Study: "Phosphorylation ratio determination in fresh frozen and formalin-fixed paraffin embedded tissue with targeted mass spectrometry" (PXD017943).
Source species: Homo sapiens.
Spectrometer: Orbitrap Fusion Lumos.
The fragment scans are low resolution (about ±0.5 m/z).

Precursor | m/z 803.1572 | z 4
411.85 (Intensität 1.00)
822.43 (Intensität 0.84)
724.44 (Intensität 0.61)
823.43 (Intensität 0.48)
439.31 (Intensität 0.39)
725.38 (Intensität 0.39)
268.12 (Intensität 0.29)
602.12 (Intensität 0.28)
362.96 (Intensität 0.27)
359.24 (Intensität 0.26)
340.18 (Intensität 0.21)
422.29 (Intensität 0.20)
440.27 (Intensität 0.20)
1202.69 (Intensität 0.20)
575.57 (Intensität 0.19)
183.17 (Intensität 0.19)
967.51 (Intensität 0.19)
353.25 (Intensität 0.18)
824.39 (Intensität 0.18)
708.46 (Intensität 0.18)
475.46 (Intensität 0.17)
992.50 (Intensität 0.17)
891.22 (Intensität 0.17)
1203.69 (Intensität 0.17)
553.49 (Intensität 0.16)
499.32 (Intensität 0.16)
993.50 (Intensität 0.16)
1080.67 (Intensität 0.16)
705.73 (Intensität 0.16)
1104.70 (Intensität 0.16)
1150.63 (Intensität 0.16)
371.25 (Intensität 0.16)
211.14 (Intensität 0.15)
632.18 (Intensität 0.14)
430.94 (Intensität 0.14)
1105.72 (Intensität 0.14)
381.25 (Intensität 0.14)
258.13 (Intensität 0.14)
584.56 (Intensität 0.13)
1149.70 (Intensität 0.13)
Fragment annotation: none made
Likeliest peptide: unassigned